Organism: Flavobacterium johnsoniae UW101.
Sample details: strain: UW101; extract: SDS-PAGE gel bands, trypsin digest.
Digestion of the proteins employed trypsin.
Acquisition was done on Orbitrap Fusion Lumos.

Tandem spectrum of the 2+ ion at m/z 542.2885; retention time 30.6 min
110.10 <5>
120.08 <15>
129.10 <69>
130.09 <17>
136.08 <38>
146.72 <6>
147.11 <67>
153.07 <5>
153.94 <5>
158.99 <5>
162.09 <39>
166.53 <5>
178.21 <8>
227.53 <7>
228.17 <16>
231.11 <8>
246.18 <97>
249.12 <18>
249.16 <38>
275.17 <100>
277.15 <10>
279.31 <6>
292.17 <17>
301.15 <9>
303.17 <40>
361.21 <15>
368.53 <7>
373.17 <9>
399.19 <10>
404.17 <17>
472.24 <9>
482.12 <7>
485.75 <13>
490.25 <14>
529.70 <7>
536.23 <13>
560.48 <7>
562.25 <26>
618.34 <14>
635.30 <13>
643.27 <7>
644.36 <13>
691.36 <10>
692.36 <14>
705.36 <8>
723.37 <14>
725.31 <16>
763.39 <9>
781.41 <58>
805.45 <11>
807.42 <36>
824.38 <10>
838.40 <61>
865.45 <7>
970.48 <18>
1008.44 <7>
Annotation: no assignments
Peptide: none found
Observed mass: 1082.562 Da